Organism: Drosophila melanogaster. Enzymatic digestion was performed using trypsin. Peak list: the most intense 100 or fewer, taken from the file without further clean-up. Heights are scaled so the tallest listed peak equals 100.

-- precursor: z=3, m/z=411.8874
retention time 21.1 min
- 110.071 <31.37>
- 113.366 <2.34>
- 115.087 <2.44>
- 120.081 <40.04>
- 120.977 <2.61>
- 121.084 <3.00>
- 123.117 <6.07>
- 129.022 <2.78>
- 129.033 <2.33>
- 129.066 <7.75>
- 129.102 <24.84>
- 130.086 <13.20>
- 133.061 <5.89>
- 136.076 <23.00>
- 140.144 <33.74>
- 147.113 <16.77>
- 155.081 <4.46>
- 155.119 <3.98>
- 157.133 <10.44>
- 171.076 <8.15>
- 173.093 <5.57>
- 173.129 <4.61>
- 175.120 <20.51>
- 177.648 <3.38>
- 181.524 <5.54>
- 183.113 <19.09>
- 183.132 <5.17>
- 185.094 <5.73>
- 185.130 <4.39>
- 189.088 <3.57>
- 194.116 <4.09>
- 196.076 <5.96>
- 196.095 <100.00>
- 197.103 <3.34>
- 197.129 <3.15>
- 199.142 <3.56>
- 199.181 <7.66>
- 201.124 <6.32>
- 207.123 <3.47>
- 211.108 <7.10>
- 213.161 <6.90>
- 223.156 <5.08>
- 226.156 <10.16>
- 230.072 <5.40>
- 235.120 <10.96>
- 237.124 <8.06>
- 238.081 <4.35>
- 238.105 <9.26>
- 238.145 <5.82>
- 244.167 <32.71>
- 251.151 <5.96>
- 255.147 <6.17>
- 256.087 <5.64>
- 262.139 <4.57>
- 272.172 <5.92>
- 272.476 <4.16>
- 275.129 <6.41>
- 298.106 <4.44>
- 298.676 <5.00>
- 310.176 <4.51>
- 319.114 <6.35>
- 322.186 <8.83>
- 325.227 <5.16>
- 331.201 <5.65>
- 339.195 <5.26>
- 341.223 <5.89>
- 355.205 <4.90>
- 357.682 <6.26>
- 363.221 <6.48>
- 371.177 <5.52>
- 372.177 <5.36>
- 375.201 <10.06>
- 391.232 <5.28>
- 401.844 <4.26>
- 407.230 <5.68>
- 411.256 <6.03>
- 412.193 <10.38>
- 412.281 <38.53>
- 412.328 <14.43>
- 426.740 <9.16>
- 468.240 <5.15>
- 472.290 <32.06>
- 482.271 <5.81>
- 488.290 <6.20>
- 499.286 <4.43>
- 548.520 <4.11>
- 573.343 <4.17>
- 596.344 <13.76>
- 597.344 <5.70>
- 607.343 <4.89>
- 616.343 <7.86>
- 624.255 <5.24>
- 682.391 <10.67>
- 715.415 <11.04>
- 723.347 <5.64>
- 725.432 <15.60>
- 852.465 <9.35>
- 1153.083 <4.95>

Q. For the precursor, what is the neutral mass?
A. Evaluating 3 × (m/z − 1.00728) gives 1232.640 Da.

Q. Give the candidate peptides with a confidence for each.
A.
1) FPHHVQIAER: near certain, 99%

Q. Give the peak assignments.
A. 120.081 immonium F, 110.071 immonium H, 175.120 y1, 715.415 y6, 375.201 y3, 852.465 y7, 426.740 y7(2+), 616.343 y5, 488.290 y4, 121.084 immonium F iso1

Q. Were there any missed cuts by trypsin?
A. No missed sites.

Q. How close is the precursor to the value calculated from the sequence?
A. Taking 411.8878 as the calculated m/z, the error equals -0.9 ppm.